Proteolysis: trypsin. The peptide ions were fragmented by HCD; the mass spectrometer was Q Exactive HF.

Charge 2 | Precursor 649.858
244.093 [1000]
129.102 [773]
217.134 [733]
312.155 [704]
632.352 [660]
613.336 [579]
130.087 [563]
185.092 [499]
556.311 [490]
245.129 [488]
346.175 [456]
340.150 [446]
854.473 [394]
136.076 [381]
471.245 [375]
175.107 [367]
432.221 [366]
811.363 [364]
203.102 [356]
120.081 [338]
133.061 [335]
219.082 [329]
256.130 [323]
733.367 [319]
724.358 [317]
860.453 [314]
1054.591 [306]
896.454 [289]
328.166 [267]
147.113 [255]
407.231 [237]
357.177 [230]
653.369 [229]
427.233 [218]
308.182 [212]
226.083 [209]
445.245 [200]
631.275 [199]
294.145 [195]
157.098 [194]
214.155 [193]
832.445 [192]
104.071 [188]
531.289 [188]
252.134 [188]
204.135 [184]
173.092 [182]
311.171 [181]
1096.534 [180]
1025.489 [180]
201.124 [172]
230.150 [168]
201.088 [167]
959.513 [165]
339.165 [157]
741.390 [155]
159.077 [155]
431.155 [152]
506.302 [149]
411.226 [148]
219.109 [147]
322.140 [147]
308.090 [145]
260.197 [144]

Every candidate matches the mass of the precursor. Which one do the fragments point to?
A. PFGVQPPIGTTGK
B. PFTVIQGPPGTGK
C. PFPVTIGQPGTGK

It is B, PFTVIQGPPGTGK. Matching the b and y ions to the spectrum gives 4 for A, 10 for B and 4 for C.

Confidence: 99%
Peak assignments:
| m/z | ion |
|---|---|
| 120.081 | imm F |
| 129.102 | y1-H2O |
| 130.087 | y1-NH3 |
| 147.113 | y1 |
| 204.135 | y2 |
| 217.134 | a2 |
| 245.129 | b2 |
| 252.134 | int GPP |
| 256.130 | int PGT |
| 328.166 | b3-H2O |
| 346.175 | b3 |
| 427.233 | b4-H2O |
| 445.245 | b4 |
| 556.311 | y6 |
| 613.336 | y7 |
| 724.358 | y8-NH3 |
| 741.390 | y8 |
| 854.473 | y9 |
| 1054.591 | y11 |